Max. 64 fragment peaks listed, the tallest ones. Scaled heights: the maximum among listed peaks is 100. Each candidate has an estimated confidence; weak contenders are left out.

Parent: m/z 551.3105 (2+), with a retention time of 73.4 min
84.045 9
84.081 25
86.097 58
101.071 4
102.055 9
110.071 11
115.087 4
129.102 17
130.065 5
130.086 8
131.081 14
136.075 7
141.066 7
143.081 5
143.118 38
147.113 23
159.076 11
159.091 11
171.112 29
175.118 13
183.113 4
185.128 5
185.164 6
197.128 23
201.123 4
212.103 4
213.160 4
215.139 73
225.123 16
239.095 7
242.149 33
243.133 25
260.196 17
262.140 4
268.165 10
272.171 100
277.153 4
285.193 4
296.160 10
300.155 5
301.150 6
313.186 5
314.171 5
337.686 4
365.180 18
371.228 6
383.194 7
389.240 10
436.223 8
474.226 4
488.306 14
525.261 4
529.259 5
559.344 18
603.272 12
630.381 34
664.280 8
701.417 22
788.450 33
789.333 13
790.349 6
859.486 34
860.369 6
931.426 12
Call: ELASAAAVELK
Probability correct: 0.99
Intensity explained: 66% | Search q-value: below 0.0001 | Measured neutral mass: 1100.606 Da | Residues whose order the peaks leave open: E1-L2
Ion assignments: 147.113 [y1], 260.196 [y2], 389.240 [y3], 488.306 [y4], 559.344 [y5], 630.381 [y6], 701.417 [y7], 788.450 [y8], 859.486 [y9], 243.133 [b2], 314.171 [b3], 129.102 [y1-H2O], 130.086 [y1-NH3], 371.228 [y3-H2O], 225.123 [b2-H2O], 296.160 [b3-H2O], 383.194 [b4-H2O], 525.261 [b6-H2O], 102.055 [a1], 215.139 [a2], 115.087 [int AA-CO], 131.081 [int AS-CO], 141.066 [int AS-H2O], 143.081 [int AA], 143.118 [int AV-CO], 159.076 [int AS], 171.112 [int AV], 185.128 [int LA], 242.149 [int AAV], 300.155 [int AVE], 301.150 [int ASAA], 313.186 [int AAAV], 84.045 [E-H2O immonium], 84.081 [K-NH3 immonium], 86.097 [L/I immonium]

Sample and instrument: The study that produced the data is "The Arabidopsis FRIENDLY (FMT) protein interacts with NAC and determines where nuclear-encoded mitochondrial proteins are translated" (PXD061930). The biological material was derived from Arabidopsis thaliana. Sample conditions: material: seedlings; time: 8 days growth, 6 h biotin labelling; medium: liquid medium; extract: streptavidin-purified biotinylated proteins, on-bead trypsin digest. Peptides were produced with trypsin as the protease. The experiment used Q Exactive Plus as its mass spectrometer.